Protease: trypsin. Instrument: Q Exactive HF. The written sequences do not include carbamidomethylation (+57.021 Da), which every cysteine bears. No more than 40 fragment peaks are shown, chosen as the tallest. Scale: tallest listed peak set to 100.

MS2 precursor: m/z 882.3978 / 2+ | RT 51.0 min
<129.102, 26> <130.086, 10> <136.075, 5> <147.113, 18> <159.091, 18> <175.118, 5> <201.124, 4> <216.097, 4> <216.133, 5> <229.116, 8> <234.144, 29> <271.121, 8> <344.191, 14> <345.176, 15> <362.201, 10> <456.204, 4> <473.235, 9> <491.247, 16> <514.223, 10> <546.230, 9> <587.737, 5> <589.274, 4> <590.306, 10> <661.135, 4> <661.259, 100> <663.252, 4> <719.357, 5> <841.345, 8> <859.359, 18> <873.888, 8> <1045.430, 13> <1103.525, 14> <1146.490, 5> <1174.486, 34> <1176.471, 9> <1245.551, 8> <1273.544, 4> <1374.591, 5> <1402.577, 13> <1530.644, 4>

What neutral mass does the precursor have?
In daltons, 1762.781, from (m/z − 1.00728) × 2.

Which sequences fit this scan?
MREEDPTWEVEQSK
Estimated confidence: very high, 99%

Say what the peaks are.
661.259 [b5+]; 1174.486 [b9+]; 234.144 [y2+]; 129.102 [y1-H2O+]; 147.113 [y1+]; 159.091 [W immonium]; 859.359 [b7+]; 491.247 [y4+]; 345.176 [y3-NH3+]; 1103.525 [y9+]; 344.191 [y3-H2O+]; 1045.430 [b8+]; 1402.577 [b11+]; 130.086 [y1-NH3+]; 590.306 [y5+]; 514.223 [b8-H2O++]; 362.201 [y3+]; 473.235 [y4-H2O+]; 546.230 [b4+]; 841.345 [b7-H2O+]; 229.116 [int(EV)]; 873.888 [prec-NH3++]; 1245.551 [a10+]; 271.121 [b2-NH3+]; 719.357 [y6+]; 1374.591 [a11+]; 587.737 [b9++]; 216.133 [y2-H2O+]; 201.124 [int(EV-CO)]; 1273.544 [b10+]; 216.097 [int(QS)]; 1530.644 [b12+]

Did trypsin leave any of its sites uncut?
1 found, after R2.

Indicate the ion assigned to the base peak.
m/z 661.259 is labelled b5+, which refers to the first 5 residues (MREED), charge 1+.

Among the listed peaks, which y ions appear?
y1, y2, y3, y4, y5, y6 and y9.

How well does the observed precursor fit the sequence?
Taking 882.3989 as the calculated m/z, the error equals -1.2 ppm.